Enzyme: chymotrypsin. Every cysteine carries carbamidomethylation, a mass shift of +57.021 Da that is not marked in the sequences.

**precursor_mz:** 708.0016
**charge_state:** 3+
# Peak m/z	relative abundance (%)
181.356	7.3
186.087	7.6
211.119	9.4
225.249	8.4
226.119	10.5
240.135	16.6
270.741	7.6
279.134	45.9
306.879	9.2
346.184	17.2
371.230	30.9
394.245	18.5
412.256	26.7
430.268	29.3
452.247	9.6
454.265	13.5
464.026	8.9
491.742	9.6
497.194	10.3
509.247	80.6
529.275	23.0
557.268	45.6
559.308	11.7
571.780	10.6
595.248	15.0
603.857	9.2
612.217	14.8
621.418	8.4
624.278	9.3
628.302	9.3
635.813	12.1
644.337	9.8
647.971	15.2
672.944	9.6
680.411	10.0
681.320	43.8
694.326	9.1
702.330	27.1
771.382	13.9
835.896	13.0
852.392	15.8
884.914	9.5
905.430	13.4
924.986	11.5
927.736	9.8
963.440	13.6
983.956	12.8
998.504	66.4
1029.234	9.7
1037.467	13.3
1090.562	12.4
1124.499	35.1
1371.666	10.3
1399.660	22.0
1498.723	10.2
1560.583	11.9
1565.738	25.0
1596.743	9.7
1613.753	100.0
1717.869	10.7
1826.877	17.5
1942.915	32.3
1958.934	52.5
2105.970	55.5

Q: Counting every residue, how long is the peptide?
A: Peptide length = 19 residues.

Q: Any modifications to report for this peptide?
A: No, there is none to report.

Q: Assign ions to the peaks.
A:
186.087 internal-GQ
211.119 b2-NH3
279.134 b5++
509.247 y4
529.275 a5
557.268 b5
571.780 b11++
624.278 y5
628.302 b6
635.813 b12++
702.330 precursor-NH3+++
835.896 b16++
852.392 y7
905.430 b17-NH3++
998.504 b9
1037.467 y9
1124.499 y10
1371.666 a13
1399.660 b13
1498.723 b14
1565.738 y14
1596.743 b15-NH3
1613.753 b15
1826.877 b17

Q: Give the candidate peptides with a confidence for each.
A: RAEAEARVDSGQEVDGRNY, probability 99%

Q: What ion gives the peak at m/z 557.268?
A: m/z 557.268 represents b5, namely the first 5 residues (RAEAE), charge 1+.

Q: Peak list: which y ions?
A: y4, y5, y7, y9, y10 and y14.

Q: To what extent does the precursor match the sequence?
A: The deviation from the calculated m/z of 708.0018 is -0.3 ppm.

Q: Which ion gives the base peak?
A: m/z 1613.753: b15, the first 15 residues (RAEAEARVDSGQEVD), charge 1+.